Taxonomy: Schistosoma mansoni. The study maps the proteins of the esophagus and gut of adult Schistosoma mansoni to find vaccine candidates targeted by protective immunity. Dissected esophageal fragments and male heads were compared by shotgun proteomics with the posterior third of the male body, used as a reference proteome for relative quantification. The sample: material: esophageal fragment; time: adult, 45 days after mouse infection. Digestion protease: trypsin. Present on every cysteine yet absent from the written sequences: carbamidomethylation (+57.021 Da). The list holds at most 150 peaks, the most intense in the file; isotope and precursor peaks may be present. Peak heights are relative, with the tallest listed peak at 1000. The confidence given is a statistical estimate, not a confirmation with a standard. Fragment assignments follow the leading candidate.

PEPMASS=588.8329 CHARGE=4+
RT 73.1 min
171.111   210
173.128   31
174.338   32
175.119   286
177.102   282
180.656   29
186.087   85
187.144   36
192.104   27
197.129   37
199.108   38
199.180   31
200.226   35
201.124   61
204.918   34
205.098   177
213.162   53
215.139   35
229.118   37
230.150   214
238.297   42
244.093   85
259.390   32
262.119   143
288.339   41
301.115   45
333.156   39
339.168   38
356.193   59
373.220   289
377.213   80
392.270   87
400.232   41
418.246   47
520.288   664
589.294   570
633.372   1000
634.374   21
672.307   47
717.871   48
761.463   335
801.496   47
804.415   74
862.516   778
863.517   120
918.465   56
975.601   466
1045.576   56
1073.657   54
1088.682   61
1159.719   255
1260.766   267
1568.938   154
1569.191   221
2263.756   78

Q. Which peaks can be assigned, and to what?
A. 175.119 is y1+, 373.220 is y3+, 520.288 is y4+, 633.372 is y5+, 761.463 is y6+, 862.516 is y7+, 975.601 is y8+, 1088.682 is y9+, 1159.719 is y10+, 1260.766 is y11+, 333.156 is b4+, 356.193 is y3-NH3+, 171.111 is internal-GL, 177.102 is internal-GF-CO, 186.087 is internal-AN, 187.144 is internal-IT-CO, 197.129 is internal-IT-H2O, 199.108 is internal-PT, 205.098 is internal-GF, 215.139 is internal-IT, 230.150 is internal-KT, 244.093 is internal-NE, 262.119 is internal-GFG, 301.115 is internal-NEG, 634.374 is y5+ isotope, 863.517 is y7+ isotope

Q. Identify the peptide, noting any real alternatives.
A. AGFGLANEGFKTAIITKLFPTR [confident, 99%]